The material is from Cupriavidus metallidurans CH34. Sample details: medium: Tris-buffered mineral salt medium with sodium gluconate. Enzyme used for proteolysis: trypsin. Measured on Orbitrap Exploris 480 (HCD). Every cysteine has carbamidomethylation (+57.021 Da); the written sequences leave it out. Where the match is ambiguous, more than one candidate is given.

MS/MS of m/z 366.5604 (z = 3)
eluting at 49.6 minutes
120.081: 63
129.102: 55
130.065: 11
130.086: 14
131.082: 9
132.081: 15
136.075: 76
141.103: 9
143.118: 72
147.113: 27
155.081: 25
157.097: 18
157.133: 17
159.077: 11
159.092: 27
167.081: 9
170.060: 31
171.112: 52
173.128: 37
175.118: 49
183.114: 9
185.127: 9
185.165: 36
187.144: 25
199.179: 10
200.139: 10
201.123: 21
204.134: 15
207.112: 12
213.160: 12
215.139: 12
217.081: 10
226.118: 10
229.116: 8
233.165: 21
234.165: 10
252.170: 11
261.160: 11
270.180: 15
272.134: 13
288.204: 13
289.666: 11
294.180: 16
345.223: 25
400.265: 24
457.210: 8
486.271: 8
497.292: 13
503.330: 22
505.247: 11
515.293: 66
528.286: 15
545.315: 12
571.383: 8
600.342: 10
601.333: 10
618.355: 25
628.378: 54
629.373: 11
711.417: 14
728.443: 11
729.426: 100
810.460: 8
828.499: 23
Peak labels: 129.10 (a2), 130.09 (y1-17), 147.11 (y1), 157.10 (b2), 252.17 (b3-18), 270.18 (b3), 400.27 (y3), 486.27 (int TLN[Deamidated]R), 515.29 (y4), 628.38 (y5), 711.42 (y6-18), 729.43 (y6), 828.50 (y7)
Likeliest peptide: VGLVTLN[Deamidated]RPK
Probability correct: 99%
Other candidates: none
Chemical formula: C49H88N14O14
Error: -1.0 ppm
Protein match: enoyl-CoA hydratase (paaF, Q1LIJ2)
Position in protein: 14-23
Precursor neutral mass: 1096.659 Da